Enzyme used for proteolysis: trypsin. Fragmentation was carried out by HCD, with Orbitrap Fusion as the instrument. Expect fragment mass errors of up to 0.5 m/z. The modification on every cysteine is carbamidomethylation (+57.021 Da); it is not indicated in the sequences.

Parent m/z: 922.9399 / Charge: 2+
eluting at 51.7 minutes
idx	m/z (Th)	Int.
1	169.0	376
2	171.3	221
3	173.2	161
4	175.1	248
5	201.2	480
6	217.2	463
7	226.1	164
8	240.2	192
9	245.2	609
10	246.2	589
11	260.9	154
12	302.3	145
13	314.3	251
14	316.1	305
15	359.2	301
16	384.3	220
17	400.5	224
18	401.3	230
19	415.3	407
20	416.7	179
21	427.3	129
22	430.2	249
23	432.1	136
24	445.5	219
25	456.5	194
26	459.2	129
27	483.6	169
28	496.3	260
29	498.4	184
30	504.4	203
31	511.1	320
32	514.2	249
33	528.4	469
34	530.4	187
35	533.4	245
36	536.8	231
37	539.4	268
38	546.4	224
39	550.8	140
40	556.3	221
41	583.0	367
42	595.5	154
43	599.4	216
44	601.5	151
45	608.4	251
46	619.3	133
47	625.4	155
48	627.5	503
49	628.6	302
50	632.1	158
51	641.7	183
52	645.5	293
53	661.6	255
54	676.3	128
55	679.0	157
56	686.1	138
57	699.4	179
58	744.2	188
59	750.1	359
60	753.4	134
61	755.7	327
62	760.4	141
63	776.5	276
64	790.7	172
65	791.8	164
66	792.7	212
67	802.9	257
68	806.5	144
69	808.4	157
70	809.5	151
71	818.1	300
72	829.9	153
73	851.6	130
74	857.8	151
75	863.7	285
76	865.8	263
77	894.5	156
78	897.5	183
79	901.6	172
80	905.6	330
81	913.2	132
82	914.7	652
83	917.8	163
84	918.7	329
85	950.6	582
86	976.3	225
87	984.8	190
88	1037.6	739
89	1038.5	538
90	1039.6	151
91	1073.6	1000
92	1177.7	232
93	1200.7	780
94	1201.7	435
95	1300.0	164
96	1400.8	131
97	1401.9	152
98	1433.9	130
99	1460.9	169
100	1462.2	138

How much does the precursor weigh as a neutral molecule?
A neutral mass of 1843.865 Da follows from (m/z − 1.00728) × 2.

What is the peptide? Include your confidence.
LMAETVYSSDSQSSLAR
Certainty: confident

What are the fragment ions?
175.1: y1 | 217.2: a2 | 245.2: b2 | 316.1: b3 | 359.2: y3 | 427.3: b4-H2O | 528.4: b5-H2O | 533.4: y5 | 546.4: b5 | 645.5: b6 | 661.6: y6 | 808.4: b7 | 950.6: y9 | 1037.6: y10 | 1038.5: y10+i | 1200.7: y11 | 1201.7: y11+i | 1400.8: y13

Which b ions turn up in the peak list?
b2, b3, b5, b6 and b7.